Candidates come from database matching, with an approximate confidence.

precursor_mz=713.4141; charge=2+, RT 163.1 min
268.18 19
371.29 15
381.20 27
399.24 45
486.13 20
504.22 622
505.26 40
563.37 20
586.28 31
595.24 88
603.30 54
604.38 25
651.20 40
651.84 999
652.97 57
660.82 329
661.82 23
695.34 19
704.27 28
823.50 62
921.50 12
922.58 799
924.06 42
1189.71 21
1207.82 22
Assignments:
y5 504.22
y6 +V 603.30
b3 +(tmt)-GYL 563.37
b5 +FL 823.50
b6 +V 922.58
b9 +PST 1207.82
y5-H2O 486.13
y6-NH3 586.28
b9-H2O 1189.71
y5 M+1 505.26
y6 M+1 604.38
Assignment: (tmt)-GYLFLVPSTIS
Estimated confidence: very likely
Elemental formula: C66[13C]4H109N12[15N]O18
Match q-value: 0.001
Protein match: BOS complex subunit NCLN (PAPYR_1996, A0ABQ8UQJ0)
Organism: Paratrimastix pyriformis
Termini: one end was not made by the enzyme
Order taken from the database: G1-L3, F4-L5, P7-T9, I10-S11

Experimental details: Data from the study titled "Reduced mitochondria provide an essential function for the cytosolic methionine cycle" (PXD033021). The sample derives from Paratrimastix pyriformis. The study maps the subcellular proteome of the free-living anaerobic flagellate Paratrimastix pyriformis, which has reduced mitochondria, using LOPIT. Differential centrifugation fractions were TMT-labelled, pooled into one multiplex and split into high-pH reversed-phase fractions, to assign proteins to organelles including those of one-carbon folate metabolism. The sample: material: cells; tmt channels: differential centrifugation subcellular fractions (LOPIT). Protease used: trypsin. Recorded with CID fragmentation (instrument: Orbitrap Fusion). The fragment scans are low resolution (about ±0.5 m/z).